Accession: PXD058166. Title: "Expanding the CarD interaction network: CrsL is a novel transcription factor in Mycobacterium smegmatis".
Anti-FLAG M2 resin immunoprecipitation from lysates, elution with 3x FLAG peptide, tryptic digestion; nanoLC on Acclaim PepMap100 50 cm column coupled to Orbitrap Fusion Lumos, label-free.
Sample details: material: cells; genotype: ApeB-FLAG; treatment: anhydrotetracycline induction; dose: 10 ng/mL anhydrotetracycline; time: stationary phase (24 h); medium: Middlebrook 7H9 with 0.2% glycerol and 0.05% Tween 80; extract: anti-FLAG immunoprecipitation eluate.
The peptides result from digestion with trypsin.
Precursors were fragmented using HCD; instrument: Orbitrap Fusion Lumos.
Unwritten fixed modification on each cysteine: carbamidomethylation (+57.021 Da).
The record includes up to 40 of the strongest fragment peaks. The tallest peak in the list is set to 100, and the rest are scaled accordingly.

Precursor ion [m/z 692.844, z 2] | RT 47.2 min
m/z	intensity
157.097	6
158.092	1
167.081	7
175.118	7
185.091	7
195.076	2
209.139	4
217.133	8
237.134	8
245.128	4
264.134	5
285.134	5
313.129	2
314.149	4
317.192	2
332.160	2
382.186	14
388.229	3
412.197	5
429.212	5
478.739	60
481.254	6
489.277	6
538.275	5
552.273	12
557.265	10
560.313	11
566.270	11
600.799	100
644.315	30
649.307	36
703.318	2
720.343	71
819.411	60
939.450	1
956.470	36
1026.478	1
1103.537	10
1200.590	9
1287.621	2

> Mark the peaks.
175.118 y1 +R; 317.192 y3 +AA; 388.229 y4 +A; 489.277 y5 +T; 560.313 y6 +A; 720.343 y7 +C; 819.411 y8 +V; 956.470 y9 +H; 478.739 y9^2; 1103.537 y10 +F; 552.273 y10^2; 1200.590 y11 +P; 600.799 y11^2; 1287.621 y12 +S; 644.315 y12^2; 185.091 b2 +PS; 429.212 b4 +PF; 566.270 b5 +H; 158.092 y1-17; 703.318 y7-17; 939.450 y9-17; 167.081 b2-18; 264.134 b3-18; 157.097 a2; 538.275 a5; 209.139 internal HV-28; 217.133 internal PF-28; 237.134 internal HV; 245.128 internal PF; 285.134 internal FH; 314.149 internal SPF-18; 332.160 internal SPF; 382.186 internal PFH; 481.254 internal PFHV

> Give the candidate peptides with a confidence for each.
#1 PSPFHVCATAAAR, very strong, 99%

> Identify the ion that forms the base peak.
The signal at m/z 600.799 corresponds to y11^2, namely the last 11 residues (PFHVCATAAAR), charge 2+.